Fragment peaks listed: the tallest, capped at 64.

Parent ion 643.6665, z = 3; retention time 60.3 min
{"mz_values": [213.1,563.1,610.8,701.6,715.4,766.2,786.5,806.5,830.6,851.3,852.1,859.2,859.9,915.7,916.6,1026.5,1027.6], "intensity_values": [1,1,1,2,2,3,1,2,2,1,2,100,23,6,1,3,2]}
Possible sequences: {"VIGEEGTSLKDYVDYLK": "90%"}
PTMs: none
Elemental formula: C87H137N19O30
Precursor error: -0.1 ppm
Intensity explained: 74%
Backbone bonds with an ion: 3 of 16
Precursor neutral mass: 1927.978 Da
Fragment annotation: 213.1 [b_2], 766.2 [y_13 2+], 859.2 [y_15 2+], 915.7 [y_16 2+], 1026.5 [y_8-NH3], 1027.6 [y_8-NH3 iso1]

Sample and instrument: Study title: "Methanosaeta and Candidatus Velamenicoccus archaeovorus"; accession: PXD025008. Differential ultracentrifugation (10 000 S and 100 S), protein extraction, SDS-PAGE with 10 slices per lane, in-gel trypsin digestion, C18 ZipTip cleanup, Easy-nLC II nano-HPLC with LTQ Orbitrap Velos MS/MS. The sample: run type: fraction series; organism: Methanosaeta and Candidatus Velamenicoccus archaeovorus (enrichment culture); material: cells; medium: methanogenic medium with limonene as carbon source; extract: 10 000 S pellet (10kS cells); fraction: gel slice 04. Digest: trypsin. The peptide ions were fragmented by CID; the mass spectrometer was LTQ Orbitrap Velos. The fragment scans are low resolution (about ±0.5 m/z).